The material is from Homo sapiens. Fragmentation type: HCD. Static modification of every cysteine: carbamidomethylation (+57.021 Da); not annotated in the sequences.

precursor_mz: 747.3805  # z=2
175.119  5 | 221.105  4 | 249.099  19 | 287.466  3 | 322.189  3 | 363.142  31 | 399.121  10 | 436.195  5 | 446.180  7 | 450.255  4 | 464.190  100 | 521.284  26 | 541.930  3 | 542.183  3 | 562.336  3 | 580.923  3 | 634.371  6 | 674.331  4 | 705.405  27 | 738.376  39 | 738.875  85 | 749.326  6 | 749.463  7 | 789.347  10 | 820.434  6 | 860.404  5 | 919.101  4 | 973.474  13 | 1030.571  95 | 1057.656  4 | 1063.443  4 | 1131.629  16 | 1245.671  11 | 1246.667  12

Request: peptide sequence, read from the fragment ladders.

Precursor m/z 747.3805, charge 2+, neutral mass 1492.746 Da.

Series: y; read from: C-terminus; start: water plus a proton (19.018):
y1 175.119: +156.101 = R
y2 322.189: +147.070 = F
y3 450.255: +128.066 = Q
y4 521.284: +71.029 = A
y5 634.371: +113.087 = L/I
y6 705.405: +71.034 = A
y7 820.434: +115.029 = D
y9 1030.571: +210.137 = perhaps L/I + P (order unknown)
y10 1131.629: +101.058 = T
y11 1245.671: +114.042 = N
The last y ion falls 248.08 short of MH+, which corresponds to perhaps M(+15.99) + T (order unknown)

Start at 1.007 (a proton) and follow the b series from the N-terminus:
b2 249.099: +248.092 = perhaps M(+15.99) + T (order unknown)
b3 363.142: +114.043 = N
b4 464.190: +101.048 = T
b6 674.331: +210.141 = perhaps L/I + P (order unknown)
b7 789.347: +115.016 = D
b8 860.404: +71.057 = A
b9 973.474: +113.070 = L/I

So far the sequence reads <248.092>NT<210.141>DALAQFR, with masses in place of the unread parts. L = Leu or Ile.

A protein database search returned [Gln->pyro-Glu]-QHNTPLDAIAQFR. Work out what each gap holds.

248.092 Da is [Gln->pyro-Glu]-QH, whose residues add up to 248.091.
210.141 Da is PL, whose residues add up to 210.137.
Calculated mass 1492.742 Da; observed 1492.746 Da.

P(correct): 99%
Interpreted peaks: 464.190 is b4 | 1030.571 is y9 | 738.875 is parent-NH3++ | 738.376 is parent-H2O++ | 363.142 is b3 | 705.405 is y6 | 521.284 is y4 | 249.099 is b2 | 1131.629 is y10 | 973.474 is b9 | 1246.667 is y11 M+1 | 1245.671 is y11 | 789.347 is b7 | 446.180 is b4-H2O | 820.434 is y7 | 634.371 is y5 | 860.404 is b8 | 436.195 is a4 | 175.119 is y1 | 450.255 is y3 | 674.331 is b6 | 221.105 is a2 | 322.189 is y2